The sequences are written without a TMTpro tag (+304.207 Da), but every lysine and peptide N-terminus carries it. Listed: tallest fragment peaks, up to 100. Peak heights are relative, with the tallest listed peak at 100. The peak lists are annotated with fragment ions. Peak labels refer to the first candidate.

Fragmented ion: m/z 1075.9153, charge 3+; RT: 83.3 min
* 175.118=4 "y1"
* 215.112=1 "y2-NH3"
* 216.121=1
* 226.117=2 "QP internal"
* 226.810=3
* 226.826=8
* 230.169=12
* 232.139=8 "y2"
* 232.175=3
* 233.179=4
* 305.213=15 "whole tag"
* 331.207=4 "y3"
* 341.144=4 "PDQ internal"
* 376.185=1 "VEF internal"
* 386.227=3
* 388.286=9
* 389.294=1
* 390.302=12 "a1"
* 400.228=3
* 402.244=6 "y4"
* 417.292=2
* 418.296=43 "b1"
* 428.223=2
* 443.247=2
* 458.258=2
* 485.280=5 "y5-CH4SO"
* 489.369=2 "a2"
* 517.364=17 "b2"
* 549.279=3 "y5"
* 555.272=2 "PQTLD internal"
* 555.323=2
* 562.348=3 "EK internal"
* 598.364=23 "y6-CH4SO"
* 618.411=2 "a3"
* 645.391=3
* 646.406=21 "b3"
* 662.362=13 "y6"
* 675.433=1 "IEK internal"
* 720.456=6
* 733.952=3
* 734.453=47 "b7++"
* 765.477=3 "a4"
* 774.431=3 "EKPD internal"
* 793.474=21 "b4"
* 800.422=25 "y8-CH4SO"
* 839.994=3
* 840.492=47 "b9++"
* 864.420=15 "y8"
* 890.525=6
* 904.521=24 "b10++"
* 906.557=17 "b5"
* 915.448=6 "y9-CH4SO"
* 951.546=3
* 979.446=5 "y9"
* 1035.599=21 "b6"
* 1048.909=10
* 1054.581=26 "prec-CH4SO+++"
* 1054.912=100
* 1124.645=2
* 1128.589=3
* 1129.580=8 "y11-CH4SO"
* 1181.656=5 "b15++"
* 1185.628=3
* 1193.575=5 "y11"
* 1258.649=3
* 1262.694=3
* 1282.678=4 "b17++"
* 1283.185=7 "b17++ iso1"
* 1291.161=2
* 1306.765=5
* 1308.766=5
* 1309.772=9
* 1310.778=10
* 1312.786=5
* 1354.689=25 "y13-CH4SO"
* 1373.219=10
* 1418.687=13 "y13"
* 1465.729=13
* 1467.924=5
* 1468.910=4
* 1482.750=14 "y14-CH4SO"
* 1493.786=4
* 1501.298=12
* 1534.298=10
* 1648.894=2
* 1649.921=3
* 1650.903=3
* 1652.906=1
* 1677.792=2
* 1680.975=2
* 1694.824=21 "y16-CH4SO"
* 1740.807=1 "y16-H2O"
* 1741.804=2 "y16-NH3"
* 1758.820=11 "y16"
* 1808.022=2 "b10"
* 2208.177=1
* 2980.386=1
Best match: IVEFIEKPDQPQTLDSDIM[+15.9949]AVGR 0.80; or IVEFIEKPDQPQTLDSDLM[+15.9949]AVGR 0.15

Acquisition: The protease used was trypsin. For these measurements the instrument was Orbitrap Fusion Lumos.